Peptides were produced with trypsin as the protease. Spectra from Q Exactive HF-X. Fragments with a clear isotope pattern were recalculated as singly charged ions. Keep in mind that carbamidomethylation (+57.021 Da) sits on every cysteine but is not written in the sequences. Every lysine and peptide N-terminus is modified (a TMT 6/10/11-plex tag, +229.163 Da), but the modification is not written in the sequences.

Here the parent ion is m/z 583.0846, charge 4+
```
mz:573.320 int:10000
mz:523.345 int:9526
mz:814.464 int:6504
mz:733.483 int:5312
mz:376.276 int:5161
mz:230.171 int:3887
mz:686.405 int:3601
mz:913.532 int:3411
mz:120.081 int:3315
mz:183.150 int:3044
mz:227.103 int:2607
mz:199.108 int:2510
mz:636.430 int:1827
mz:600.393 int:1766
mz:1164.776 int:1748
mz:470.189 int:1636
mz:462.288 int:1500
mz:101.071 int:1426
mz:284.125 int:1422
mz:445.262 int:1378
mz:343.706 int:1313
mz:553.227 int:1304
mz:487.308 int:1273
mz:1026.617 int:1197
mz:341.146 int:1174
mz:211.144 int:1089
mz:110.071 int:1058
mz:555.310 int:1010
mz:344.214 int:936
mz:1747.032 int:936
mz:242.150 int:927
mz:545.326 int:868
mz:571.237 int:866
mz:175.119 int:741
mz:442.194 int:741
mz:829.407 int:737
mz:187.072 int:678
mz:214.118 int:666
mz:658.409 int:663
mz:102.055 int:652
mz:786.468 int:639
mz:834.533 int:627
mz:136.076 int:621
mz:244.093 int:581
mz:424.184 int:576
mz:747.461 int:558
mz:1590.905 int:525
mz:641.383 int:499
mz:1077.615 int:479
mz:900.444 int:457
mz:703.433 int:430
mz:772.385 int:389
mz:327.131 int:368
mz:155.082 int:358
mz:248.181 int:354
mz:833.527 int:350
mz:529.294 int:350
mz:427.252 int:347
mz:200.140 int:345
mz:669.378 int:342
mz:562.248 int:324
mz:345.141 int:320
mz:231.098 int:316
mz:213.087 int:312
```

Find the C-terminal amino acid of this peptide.
Lysine (K).

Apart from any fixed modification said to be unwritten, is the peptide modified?
Nope.

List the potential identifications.
NTQIQVLPEGGETPIFK
Confidence in the match: 0.99
Not ruled out: none in contention

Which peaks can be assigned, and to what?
{"101.071": "imm. Q", "102.055": "imm. E", "120.081": "imm. F", "183.150": "internal LP-CO", "187.072": "internal EG", "199.108": "internal TP", "211.144": "internal LP", "213.087": "internal ET-H2O", "227.103": "internal PE", "230.171": "intact tag", "231.098": "internal ET", "242.150": "internal QI", "244.093": "internal EGG", "284.125": "internal PEG", "341.146": "internal PEGG", "344.214": "b1", "345.141": "internal GGET", "376.276": "y1", "427.252": "b2-H2O", "445.262": "b2", "470.189": "internal PEGGE", "523.345": "y2", "545.326": "a3", "555.310": "b3-H2O", "571.237": "internal PEGGET", "573.320": "b3", "636.430": "y3", "658.409": "a4", "669.378": "b4-NH3", "686.405": "b4", "733.483": "y4", "786.468": "a5", "814.464": "b5", "834.533": "y5", "913.532": "b6", "1026.617": "b7", "1077.615": "y8"}

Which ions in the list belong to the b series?
b1, b2, b3, b4, b5, b6 and b7.

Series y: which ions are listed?
y1, y2, y3, y4, y5 and y8.

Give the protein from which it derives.
Scinderin (SCIN, Q9Y6U3), residues 325 to 341.

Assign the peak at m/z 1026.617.
It is b7 at m/z 1026.617: the first 7 residues (NTQIQVL), charge 1+.